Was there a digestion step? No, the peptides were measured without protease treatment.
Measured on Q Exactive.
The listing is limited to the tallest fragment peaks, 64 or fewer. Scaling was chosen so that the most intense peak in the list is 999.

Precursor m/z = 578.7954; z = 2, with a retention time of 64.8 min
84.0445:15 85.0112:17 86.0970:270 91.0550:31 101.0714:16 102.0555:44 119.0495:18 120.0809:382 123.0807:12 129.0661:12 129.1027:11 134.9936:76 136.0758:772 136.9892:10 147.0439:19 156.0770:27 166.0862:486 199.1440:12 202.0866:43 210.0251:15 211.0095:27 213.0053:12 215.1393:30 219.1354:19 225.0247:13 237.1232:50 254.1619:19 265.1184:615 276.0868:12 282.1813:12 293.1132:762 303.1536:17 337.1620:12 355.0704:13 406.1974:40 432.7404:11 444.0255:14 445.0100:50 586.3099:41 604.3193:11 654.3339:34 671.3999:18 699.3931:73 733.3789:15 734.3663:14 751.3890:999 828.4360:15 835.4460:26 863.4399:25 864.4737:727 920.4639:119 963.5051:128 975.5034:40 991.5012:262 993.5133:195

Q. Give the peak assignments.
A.
mz,ion
166.0862,y1
237.1232,y2
654.3339,y6
751.3890,y7
864.4737,y8
432.7404,y8++
993.5133,y9
293.1132,b2
406.1974,b3
863.4399,b7
920.4639,b8
991.5012,b9
734.3663,y7-NH3
975.5034,y9-H2O
265.1184,a2
835.4460,a7
963.5051,a9
101.0714,internal GA-CO
129.0661,internal GA
254.1619,internal PR
586.3099,internal PRGFGA
84.0445,imm. E-H2O
86.0970,imm. L/I
102.0555,imm. E
120.0809,imm. F
136.0758,imm. Y

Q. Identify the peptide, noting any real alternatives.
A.
1. YELPRGFGAF, 0.99

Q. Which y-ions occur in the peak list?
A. y1, y2, y6, y7, y8 and y9.

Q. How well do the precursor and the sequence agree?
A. The calculated m/z is 578.7929, so the error is +4.3 ppm.

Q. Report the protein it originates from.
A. Disease resistance R13L4/SHOC-2-like LRR domain-containing protein (GEV33_013508, A0A8J6H8D7), residues 81 to 90.

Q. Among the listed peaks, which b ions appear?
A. b2, b3, b7, b8 and b9.